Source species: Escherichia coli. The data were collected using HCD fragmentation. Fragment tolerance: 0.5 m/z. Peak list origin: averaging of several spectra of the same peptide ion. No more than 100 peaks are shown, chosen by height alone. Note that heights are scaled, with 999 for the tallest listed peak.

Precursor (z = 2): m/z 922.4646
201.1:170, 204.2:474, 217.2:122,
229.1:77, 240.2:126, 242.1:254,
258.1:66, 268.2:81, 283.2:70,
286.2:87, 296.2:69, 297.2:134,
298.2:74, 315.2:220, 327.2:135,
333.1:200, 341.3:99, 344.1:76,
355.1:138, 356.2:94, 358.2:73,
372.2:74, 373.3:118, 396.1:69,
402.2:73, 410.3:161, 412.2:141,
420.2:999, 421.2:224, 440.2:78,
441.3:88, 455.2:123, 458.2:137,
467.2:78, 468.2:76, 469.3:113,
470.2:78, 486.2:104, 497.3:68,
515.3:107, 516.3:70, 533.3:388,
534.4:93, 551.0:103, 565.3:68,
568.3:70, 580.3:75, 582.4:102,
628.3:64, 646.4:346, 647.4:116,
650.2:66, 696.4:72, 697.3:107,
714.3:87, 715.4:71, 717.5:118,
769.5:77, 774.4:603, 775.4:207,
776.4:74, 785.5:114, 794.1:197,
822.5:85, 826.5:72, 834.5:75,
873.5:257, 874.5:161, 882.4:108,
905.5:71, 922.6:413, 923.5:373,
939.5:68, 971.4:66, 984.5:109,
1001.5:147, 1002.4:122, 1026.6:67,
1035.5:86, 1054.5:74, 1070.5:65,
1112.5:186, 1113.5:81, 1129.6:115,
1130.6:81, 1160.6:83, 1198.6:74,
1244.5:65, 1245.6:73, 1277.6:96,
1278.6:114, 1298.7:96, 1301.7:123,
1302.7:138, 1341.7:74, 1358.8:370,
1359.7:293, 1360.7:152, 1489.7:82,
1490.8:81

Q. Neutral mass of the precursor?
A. That works out to 1842.915 Da: (m/z − 1.00728) × 2.

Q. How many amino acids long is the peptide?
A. Length: 19 residues.

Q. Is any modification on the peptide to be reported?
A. No modifications to list.

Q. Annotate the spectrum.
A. 201.1 (b2+), 204.2 (y2+), 240.2 (b3-H2O+), 258.1 (b3+), 327.2 (a4+), 333.1 (y3+), 355.1 (b4+), 402.2 (y4-H2O+), 420.2 (y4+), 421.2 (y4+ M+1), 458.2 (a5+), 486.2 (b5+), 515.3 (a6+ or y5-H2O+), 533.3 (y5+), 534.4 (y5+ M+1), 565.3 (y11++), 628.3 (y6-H2O+), 646.4 (y6+), 647.4 (y6+ M+1), 697.3 (b8-H2O+), 717.5 (y7+), 774.4 (y8+), 775.4 (y8+ M+1), 794.1 (y16++), 822.5 (y17++), 826.5 (b9-NH3+), 873.5 (y9+), 874.5 (y9+ M+1), 971.4 (b10+), 984.5 (y10-NH3+), 1001.5 (y10+), 1070.5 (b11+), 1129.6 (y11+), 1130.6 (y11+ M+1), 1198.6 (b13+), 1244.5 (y12+), 1301.7 (y13+), 1341.7 (y14-NH3+), 1358.8 (y14+), 1359.7 (y14+ M+1), 1489.7 (y15+), 1490.8 (y15+ M+1)

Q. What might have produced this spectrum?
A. LSGPMGGDQQVGALISEGK
Conf.: 99%

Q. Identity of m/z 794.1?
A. The identity of the m/z 794.1 peak is y16++: the last 16 residues (PMGGDQQVGALISEGK), charge 2+.

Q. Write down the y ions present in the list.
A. y2, y3, y4, y5, y6, y7, y8, y9, y10, y11, y12, y13, y14, y15, y16 and y17.